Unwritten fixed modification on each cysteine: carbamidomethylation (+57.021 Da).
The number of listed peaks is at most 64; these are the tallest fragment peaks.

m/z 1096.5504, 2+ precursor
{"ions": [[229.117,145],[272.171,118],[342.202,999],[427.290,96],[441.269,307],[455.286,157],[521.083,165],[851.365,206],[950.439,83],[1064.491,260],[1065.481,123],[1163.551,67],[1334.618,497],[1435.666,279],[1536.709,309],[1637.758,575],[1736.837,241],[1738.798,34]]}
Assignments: 851.365 (y7), 950.439 (y8), 1064.491 (y9), 1163.551 (y10), 1334.618 (y12), 1435.666 (y13), 1536.709 (y14), 1637.758 (y15), 1736.837 (y16), 229.117 (b2), 342.202 (b3), 455.286 (b4), 427.290 (a4), 441.269 (int. DLIV)
Peptide candidates:
1. IDLIVTTTGNVNVCDANMLK via the M+1 peak | good, 85%
Elemental formula: C92H159N25O32S2; Calculated mass: 2190.1024 Da; Explained intensity: 91%; Cleavages seen: 11 of 19; Source protein: Adenosylhomocysteinase (ahcY, A5WA09); Residues: 291-310; Observed mass: 2191.086 Da (M+1 peak); Order not shown by the fragments: I1-D2, G9-N10, C14-K20

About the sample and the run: Material from Pseudomonas putida KT2440 was analysed. Conditions of this sample: strain: PaW85 (KT2440 isogenic); material: whole cells; genotype: rluA deletion; medium: M9 glucose + casamino acids; time: mid-log phase. Protein digestion was performed with trypsin. Spectrometer: LTQ Orbitrap XL.